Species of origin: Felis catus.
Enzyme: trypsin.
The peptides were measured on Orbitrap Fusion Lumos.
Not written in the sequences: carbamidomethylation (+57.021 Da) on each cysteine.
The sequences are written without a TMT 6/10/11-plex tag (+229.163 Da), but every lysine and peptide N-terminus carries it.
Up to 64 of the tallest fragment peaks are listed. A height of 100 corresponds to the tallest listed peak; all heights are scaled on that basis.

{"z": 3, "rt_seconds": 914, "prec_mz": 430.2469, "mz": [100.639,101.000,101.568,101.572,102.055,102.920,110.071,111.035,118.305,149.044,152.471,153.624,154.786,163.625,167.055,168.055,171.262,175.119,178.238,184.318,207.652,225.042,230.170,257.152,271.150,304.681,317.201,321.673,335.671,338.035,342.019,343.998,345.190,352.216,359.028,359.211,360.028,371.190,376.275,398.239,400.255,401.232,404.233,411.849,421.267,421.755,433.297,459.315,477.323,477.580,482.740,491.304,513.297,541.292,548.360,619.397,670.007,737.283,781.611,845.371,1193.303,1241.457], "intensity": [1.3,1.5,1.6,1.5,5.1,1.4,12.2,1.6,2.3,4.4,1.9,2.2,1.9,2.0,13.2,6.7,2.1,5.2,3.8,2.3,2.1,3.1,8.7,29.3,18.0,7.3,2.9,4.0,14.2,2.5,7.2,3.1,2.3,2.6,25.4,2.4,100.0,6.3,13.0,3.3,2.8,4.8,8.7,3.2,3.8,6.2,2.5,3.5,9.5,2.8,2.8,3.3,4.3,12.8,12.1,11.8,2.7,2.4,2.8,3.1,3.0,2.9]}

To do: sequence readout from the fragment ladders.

The precursor's neutral mass is 1287.719 Da, given m/z 430.2469 and charge 3+.

From the C-terminus, the y series, with water plus one proton (19.018) as its origin:
y1 376.275: +357.257 = K(+229.16)
y2 477.323: +101.048 = T
y3 548.360: +71.037 = A
y4 619.397: +71.037 = A
The whole peptide (MH+) lies 669.33 above the last y ion, matching a stretch of undetermined residues

b ions, from the N-terminus, starting at a proton (1.007):
b1 317.201: +316.194 = S with the terminal +229.16
b2 404.233: +87.032 = S
b3 541.292: +137.059 = H

Given the precursor mass, the b ion at 541.292 and the y ion at 619.397 break bonds that are 129.04 apart: E

Answer: the peptide is SSHEAATK, with calculated mass 1287.719 Da.

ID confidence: 99%
Peaks accounted for: Imm-E = 102.055, Imm-H = 110.071, tag ion = 230.170, b3^2+ = 271.150, b1 = 317.201, b4^2+ = 335.671, b5^2+ = 371.190, y1 = 376.275, b2 = 404.233, y2-H2O = 459.315, y2 = 477.323, a3 = 513.297, b3 = 541.292, y3 = 548.360, y4 = 619.397